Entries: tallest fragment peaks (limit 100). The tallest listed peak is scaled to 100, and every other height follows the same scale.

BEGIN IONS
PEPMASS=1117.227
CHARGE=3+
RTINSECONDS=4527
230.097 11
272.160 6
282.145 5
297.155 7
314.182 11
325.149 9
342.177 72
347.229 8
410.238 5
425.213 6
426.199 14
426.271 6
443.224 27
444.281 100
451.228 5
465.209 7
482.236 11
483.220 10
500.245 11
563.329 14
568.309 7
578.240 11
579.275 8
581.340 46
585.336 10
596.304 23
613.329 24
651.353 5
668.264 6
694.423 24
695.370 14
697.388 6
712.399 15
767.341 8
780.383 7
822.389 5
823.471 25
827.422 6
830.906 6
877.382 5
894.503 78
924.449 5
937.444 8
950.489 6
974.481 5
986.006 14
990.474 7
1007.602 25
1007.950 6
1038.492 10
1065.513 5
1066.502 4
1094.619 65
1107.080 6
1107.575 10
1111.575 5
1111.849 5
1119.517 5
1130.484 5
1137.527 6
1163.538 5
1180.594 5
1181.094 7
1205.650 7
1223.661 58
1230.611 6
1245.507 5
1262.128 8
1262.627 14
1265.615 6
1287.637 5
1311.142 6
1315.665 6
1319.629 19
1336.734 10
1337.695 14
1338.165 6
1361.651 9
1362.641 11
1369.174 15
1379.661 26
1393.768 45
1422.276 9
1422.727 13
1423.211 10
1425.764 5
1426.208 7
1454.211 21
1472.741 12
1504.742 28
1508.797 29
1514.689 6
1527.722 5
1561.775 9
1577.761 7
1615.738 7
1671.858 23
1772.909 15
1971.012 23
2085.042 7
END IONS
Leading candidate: NNITGLVDYM[Oxidation]KNPTTYDGLESIAEIHPSIK, probability 0.99
Share of listed intensity explained: 79%
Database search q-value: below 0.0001
Protein match: Photosystem II extrinsic protein V (psbV, D1J771)
Residues whose order the peaks leave open: N1-I3, P13-T14, S21-I22, S28-K30
What each peak is:
444.281: y4+
894.503: y8+
342.177: b3+
1094.619: y10+
1223.661: y11+
581.340: y5+
1393.768: y13+
1508.797: y14+
1504.742: y27++
443.224: b4+
1379.661: b12+
823.471: y7+
694.423: y6+
613.329: b6+
596.304: b6-NH3+
1671.858: y15+
1971.012: y18+
1454.211: y26++
1319.629: y23++
712.399: b7+
1772.909: y16+
1369.174: y24++
986.006: y18++
1262.627: y22++ iso1
426.199: b4-NH3+
695.370: b7-NH3+
563.329: y5-H2O+
1472.741: y27-CH4SO++
500.245: b5+
314.182: a3+
482.236: b5-H2O+
1362.641: b12-NH3+
585.336: a6+
1336.734: y12+
483.220: b5-NH3+
1107.575: y20++ iso1
1361.651: b12-H2O+
325.149: b3-NH3+
347.229: y3+
1262.128: y22++
1181.094: y21++ iso1
780.383: b14-H2O++
1577.761: b14+
1205.650: y11-H2O+
2085.042: y19+
830.906: b15-H2O++
1137.527: b10+
827.422: b8+
426.271: y4-H2O+
1107.080: y20++
1265.615: b11+
697.388: y13++
1315.665: b12-CH4SO+
272.160: internal ITG
425.213: b4-H2O+
1287.637: y23-CH4SO++
1119.517: b10-H2O+
451.228: internal AEIH
1163.538: b21-NH3++
1180.594: y21++

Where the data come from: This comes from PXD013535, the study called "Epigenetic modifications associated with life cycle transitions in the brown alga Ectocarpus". The sample material stems from Ectocarpus siliculosus. Enzyme: trypsin. Peptides were fragmented with HCD and the spectra were recorded on Q Exactive HF-X.